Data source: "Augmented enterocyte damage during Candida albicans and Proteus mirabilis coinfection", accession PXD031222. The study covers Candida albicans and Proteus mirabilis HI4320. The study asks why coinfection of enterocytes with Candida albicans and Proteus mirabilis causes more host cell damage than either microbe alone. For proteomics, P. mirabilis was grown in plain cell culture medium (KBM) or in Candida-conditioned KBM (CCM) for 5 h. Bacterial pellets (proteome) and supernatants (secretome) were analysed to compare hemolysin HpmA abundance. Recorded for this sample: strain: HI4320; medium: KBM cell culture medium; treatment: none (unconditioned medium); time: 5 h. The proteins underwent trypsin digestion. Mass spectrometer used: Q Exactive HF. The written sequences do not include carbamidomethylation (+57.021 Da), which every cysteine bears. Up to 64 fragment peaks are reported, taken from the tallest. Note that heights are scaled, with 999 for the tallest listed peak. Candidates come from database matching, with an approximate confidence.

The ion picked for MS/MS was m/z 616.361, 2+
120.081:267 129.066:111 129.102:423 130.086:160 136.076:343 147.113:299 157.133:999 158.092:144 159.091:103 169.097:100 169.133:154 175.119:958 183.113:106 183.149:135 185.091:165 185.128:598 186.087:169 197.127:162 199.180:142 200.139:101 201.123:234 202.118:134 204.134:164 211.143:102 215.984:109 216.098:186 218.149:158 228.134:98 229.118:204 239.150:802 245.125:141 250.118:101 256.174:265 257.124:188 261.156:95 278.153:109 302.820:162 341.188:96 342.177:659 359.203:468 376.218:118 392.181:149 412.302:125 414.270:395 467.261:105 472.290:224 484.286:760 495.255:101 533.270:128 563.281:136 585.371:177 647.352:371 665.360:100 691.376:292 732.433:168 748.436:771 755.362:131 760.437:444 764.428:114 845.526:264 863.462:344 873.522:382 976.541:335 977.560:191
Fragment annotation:
- y1 +R, 175.119
- y3 +PS, 359.203
- y4 +I, 472.290
- y5 +I, 585.371
- y6 +Y, 748.436
- y7 +D, 863.462
- y8 +L, 976.541
- b2 +VR, 256.174
- b4 +LD, 484.286
- b5 +Y, 647.352
- b6 +I, 760.437
- b7 +I, 873.522
- y1-NH3, 158.092
- y2-NH3, 245.125
- y3-NH3, 342.177
- b2-NH3, 239.150
- b4-NH3, 467.261
- a7, 845.526
- internal IP-CO, 183.149
- internal PS, 185.091
- internal LD-CO, 201.123
- internal IP, 211.143
- internal LD, 229.118
- internal LDY, 392.181
- Imm-Y, 136.076
Leading candidate: VRLDYIIPSR (confidence 99%)
Molecular formula: C56H94N16O15 | Monoisotopic mass: 1230.7085 Da | Matched intensity: 54% | From protein: Large ribosomal subunit assembly factor BipA (typA, B4EZC1) | Residues: 437-446 | Protein's organism: Proteus mirabilis | Observed mass: 1230.707 Da